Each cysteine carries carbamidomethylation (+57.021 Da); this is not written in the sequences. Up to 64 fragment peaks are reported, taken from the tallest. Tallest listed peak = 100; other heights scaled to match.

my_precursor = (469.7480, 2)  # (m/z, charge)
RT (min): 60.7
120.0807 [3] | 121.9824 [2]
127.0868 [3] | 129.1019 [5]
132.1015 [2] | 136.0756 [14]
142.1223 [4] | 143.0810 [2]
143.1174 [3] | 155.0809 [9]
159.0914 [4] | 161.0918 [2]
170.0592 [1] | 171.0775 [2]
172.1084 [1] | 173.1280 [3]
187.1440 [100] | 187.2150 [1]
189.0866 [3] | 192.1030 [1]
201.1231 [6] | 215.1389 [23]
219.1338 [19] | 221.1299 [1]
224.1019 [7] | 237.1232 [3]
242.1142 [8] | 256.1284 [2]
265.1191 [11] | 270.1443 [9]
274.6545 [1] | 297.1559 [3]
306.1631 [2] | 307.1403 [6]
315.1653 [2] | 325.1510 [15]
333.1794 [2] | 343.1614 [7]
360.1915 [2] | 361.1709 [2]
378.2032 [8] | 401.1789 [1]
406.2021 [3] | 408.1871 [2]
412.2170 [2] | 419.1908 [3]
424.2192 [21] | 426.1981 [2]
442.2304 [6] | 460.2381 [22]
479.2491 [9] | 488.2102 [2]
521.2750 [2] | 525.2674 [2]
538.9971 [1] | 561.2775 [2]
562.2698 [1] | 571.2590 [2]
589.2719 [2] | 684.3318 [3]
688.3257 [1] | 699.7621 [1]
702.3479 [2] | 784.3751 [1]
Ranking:
1. TIYTPGSTV (0.95)
Chemical formula: C42H67N9O15
Calculated mass: 937.4757 Da
Precursor error: +6.2 ppm
Order not fixed by the main ion series: T1-I2, P5-G6, T8-V9
Annotated peaks: int(PG-CO) (127.09), imm Y (136.08), int(PG) (155.08), int(ST-CO) (161.09), int(ST-H2O) (171.08), a2+ (187.14), int(ST) (189.09), y2-H2O+ (201.12), b2+ (215.14), y2+ (219.13), int(PGS-H2O) (224.10), int(YT-CO) (237.12), int(PGS) (242.11), int(TPG) (256.13), int(YT) (265.12), y3+ (306.16), int(TPGS) (343.16), b3-H2O+ (360.19), b3+ (378.20), int(YTPG) (419.19), y5-H2O+ (442.23), y5+ (460.24), b4+ (479.25), y6+ (561.28), b7-H2O+ (702.35)

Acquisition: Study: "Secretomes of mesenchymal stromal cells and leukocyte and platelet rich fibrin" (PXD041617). The sample was obtained from Homo sapiens. Experimental condition: material: L-PRF conditioned medium; extract: conditioned medium, 3 kDa ultrafiltration. enzyme=trypsin. Precursors were fragmented using HCD; instrument: LTQ Orbitrap Elite.